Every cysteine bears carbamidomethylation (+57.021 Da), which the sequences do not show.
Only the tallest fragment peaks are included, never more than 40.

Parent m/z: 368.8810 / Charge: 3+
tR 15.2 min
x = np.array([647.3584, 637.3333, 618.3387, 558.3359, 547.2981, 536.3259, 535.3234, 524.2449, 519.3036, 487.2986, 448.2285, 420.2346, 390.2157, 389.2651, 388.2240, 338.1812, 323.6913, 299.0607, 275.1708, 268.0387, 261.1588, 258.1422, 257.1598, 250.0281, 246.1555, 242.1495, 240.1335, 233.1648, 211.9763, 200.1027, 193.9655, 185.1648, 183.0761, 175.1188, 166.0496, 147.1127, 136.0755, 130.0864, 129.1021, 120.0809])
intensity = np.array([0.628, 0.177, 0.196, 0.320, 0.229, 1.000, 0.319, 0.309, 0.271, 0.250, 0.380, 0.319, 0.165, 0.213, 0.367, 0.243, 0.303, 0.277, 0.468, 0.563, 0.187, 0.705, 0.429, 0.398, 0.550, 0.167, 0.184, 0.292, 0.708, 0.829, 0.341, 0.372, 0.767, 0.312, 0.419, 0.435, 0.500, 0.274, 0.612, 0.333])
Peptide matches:
1) RGAYVAVVNR (almost certain)
Elemental formula: C48H81N17O13
Calculated monoisotopic mass: 1103.6200 Da
Intensity explained: 18%
Cleavages seen: 4 of 9
Order not shown by the fragments: R1-Y4, V7-N9
Fragment ions:
- 136.0755: imm Y
- 175.1188: y(1)
- 420.2346: a(4)
- 448.2285: b(4)
- 487.2986: y(4)
- 519.3036: a(5)
- 547.2981: b(5)
- 558.3359: y(5)
- 618.3387: b(6)

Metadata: The proteins underwent trypsin digestion. Mass spectrometer: Q Exactive. Fragmentation method: HCD.